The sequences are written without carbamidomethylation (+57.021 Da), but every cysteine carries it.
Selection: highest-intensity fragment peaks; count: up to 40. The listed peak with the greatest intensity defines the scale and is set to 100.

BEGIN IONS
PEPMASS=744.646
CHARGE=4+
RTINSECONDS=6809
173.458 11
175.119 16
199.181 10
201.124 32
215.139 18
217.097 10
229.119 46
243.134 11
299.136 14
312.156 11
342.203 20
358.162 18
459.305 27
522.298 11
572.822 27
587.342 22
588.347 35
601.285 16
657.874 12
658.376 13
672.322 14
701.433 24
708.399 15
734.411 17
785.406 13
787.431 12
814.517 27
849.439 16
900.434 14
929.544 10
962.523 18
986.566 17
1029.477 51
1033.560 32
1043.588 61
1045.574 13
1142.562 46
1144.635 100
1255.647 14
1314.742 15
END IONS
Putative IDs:
#1 LEDLAKDDEIIFSATGITGGDLLEGVKR (confidence 99%)
Calculated monoisotopic mass: 2974.5499 Da
Backbone bonds with an ion: 19 of 27
Protein: Fructose-1,6-bisphosphatase (glpX, D5RCD7)
Position in protein: 279-306
Measured neutral mass: 2974.555 Da
Order not fixed by the main ion series: L1-E2, L4-D7, S13-A14, G16-I17, G25-K27
Marked peaks: 175.119 [y1] | 201.124 [int(DL-CO)] | 215.139 [a2] | 229.119 [int(DL)] | 243.134 [b2] | 342.203 [int(DLL)] | 358.162 [b3] | 459.305 [y4] | 522.298 [y10²⁺] | 572.822 [y11²⁺] | 588.347 [y5] | 657.874 [y13²⁺] | 658.376 [y13²⁺+i] | 701.433 [y6] | 708.399 [y14²⁺] | 785.406 [b7] | 787.431 [y16²⁺] | 814.517 [y7] | 900.434 [b8] | 929.544 [y8] | 986.566 [y9] | 1029.477 [b9] | 1043.588 [y10] | 1142.562 [b10] | 1144.635 [y11] | 1255.647 [b11] | 1314.742 [y13]

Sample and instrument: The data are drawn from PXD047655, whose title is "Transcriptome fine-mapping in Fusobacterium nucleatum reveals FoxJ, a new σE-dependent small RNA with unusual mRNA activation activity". Taxon: Fusobacterium nucleatum subsp. nucleatum ATCC 23726. Protein digestion was performed with trypsin. Precursors were fragmented using HCD; instrument: Orbitrap Fusion.